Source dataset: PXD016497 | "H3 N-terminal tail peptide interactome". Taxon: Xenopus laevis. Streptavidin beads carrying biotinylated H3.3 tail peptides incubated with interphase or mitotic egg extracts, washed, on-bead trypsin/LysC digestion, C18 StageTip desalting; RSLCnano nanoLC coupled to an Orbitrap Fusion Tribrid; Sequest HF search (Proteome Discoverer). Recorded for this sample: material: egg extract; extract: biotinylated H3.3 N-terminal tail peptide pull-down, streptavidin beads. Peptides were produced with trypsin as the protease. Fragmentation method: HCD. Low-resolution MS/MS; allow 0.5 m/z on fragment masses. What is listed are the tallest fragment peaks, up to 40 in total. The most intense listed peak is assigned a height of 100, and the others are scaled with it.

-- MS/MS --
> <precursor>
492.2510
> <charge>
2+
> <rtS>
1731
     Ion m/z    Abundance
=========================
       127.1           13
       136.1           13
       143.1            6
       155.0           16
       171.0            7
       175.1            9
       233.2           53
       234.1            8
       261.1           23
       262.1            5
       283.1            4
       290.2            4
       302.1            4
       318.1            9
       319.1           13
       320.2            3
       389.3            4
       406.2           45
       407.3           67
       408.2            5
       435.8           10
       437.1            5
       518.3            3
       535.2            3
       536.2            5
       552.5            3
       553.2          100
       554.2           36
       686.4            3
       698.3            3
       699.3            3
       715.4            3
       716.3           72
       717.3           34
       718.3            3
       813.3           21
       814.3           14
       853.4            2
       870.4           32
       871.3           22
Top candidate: LGPYFSGSR
Estimated confidence: 99%
Modifications: none
Chemical formula: C45H66N12O13
Calculated monoisotopic mass: 982.4872 Da
Precursor error: +0.2 ppm
Intensity explained: 76%
Bond coverage: 8 of 8
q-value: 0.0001
Precursor neutral mass: 982.487 Da
Fragment assignments:
  136.1 Y immonium
  143.1 a2
  171.0 b2
  175.1 y1
  262.1 y2
  302.1 y3-NH3
  319.1 y3
  406.2 y4
  407.3 y7++
  435.8 y8++
  535.2 y5-H2O
  536.2 y5-NH3
  553.2 y5
  554.2 y5 M+1
  698.3 y6-H2O
  716.3 y6
  717.3 y6 M+1
  813.3 y7
  814.3 y7 M+1
  853.4 y8-NH3
  870.4 y8
  871.3 y8 M+1